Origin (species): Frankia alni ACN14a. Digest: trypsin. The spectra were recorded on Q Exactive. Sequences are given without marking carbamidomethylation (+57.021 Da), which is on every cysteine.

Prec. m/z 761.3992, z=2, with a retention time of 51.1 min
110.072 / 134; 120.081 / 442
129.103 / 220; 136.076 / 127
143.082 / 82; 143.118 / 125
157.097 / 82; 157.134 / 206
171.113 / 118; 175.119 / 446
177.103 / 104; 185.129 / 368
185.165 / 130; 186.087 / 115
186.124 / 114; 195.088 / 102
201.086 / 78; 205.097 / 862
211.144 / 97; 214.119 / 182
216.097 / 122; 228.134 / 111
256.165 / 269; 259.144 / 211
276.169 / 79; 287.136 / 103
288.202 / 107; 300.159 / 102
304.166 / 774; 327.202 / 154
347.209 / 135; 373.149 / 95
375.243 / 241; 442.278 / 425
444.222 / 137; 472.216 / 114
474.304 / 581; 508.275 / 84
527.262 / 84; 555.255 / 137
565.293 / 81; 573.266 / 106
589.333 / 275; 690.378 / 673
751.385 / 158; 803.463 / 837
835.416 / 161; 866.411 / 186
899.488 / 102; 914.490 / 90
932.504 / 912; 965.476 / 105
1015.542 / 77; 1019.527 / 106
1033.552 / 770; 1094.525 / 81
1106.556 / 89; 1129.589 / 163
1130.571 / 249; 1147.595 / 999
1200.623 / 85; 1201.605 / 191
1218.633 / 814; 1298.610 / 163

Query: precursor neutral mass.
Evaluating 2 × (m/z − 1.00728) gives 1520.784 Da.

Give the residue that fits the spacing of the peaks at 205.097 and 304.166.
The two peaks differ by 99.069; this matches valine (V), residue mass 99.068.

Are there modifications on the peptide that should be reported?
Modifications to report: none.

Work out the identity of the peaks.
120.081 F immonium
129.103 int. GV-CO
143.118 int. VA-CO
157.097 int. GV
171.113 int. VA
175.119 y1
177.103 a2
186.087 int. AN
205.097 b2
216.097 int. NT
228.134 int. GVA
276.169 a3
287.136 int. ANT
288.202 y2
304.166 b3
472.216 b5-NH3
474.304 y4
508.275 y9-H2O++
565.293 y10-H2O++
573.266 b6-NH3
589.333 y5
690.378 y6
803.463 y7
914.490 y8-H2O
932.504 y8
1015.542 y9-H2O
1033.552 y9
1129.589 y10-H2O
1130.571 y10-NH3
1147.595 y10
1200.623 y11-H2O
1201.605 y11-NH3
1218.633 y11

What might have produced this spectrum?
FGVANTELTDVSLR, secure, 99%
Probable co-eluting peptide: LAAALEEDAVGFEVDGHDPVAR/3 at m/z 761.04, with b2 185.129, b3 256.165, b4 327.202, y4 442.278, y7 751.385, y8 866.411, y9 965.476, y10 1094.525, y12 1298.610